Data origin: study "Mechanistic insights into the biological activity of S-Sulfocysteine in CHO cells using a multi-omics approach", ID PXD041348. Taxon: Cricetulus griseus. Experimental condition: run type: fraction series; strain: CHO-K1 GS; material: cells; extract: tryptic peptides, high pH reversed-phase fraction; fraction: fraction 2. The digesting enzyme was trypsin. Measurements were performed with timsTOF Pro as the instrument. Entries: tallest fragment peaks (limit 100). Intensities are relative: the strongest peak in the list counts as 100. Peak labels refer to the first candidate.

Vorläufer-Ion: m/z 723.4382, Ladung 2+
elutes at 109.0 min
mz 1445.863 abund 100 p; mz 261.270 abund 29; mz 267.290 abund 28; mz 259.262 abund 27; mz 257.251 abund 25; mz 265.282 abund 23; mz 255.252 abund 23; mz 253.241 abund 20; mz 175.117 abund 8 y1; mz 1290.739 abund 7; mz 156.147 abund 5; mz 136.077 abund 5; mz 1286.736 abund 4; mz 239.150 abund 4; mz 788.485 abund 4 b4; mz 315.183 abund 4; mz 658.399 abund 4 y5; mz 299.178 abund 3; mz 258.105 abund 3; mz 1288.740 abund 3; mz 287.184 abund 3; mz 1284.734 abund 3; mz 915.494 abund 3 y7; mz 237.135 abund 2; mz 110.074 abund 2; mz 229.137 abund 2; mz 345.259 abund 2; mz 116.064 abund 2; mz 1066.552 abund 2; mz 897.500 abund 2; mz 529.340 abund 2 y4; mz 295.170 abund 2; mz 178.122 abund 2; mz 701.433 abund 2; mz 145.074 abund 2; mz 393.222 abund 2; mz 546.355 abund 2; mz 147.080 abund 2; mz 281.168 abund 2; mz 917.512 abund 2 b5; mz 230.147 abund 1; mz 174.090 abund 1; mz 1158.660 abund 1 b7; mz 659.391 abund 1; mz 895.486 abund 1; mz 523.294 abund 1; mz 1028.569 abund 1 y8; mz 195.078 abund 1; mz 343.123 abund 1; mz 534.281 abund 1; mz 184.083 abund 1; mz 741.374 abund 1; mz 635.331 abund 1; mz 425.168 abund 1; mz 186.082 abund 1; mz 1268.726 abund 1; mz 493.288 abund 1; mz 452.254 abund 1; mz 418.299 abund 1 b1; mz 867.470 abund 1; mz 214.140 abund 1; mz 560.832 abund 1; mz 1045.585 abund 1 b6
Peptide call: [TMTpro]-LIQEEQILR
Confidence: fairly high, 90%
PTMs: a TMTpro tag on the N-terminus; Backbone bonds with an ion: 7 of 8; Source protein: Tetratricopeptide repeat protein 17 (Ttc17, G3HWX6); Residues: 384-392; Organism: Cricetulus griseus; Observed mass: 1444.862 Da; Residues the ladder does not order: Q3-E4